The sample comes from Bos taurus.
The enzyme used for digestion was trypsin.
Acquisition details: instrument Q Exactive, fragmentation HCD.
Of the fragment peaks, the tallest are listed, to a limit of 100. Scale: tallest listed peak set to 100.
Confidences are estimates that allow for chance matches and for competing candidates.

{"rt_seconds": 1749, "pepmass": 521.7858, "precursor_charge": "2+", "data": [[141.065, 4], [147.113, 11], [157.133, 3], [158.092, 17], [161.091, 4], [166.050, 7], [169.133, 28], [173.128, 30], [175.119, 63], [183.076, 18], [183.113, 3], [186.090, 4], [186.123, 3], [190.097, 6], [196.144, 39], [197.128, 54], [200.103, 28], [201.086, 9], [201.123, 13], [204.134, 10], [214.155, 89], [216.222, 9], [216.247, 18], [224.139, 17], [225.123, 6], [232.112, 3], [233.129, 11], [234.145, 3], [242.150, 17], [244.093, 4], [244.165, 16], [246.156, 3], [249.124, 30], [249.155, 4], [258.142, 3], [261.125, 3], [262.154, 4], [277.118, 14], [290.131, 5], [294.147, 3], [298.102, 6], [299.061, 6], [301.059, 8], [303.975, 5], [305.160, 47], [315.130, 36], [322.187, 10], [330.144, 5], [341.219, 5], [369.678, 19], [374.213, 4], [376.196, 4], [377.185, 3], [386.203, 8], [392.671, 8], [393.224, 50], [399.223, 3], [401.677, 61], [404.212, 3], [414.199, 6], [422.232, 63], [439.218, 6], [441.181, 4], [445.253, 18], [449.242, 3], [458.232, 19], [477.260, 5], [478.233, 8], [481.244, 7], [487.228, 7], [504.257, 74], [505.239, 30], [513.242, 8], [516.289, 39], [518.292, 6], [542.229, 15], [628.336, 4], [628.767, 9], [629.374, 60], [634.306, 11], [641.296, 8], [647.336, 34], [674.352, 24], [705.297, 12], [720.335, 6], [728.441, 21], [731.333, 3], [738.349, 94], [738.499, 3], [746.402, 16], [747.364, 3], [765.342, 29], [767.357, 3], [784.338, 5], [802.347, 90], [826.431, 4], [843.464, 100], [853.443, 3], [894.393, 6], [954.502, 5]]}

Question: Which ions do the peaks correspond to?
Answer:
ion	m/z
y(1)-NH3+	158.092
y(1)+	175.119
b(2)-NH3+	183.076
b(2)+	200.103
y(2)+	246.156
b(3)-NH3+	298.102
b(3)+	315.130
y(3)+	374.213
a(4)+	386.203
int. DVLA	399.223
b(4)+	414.199
y(4)+	445.253
y(9)-H2O++	477.260
y(5)+	516.289
y(6)+	629.374
y(7)+	728.441
y(8)+	843.464
y(9)-NH3+	954.502

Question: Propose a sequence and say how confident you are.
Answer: AQDVLAAQAR
Estimated probability: 99%
Probable co-eluting peptide: QIPYTM(+15.99)M(+15.99)K/2 at m/z 522.25, with y(1)+ 147.113, b(2)+ 242.150, y(2)+ 294.147, y(3)+ 441.181, y(4)+ 542.229, y(5)+ 705.297, y(6)+ 802.347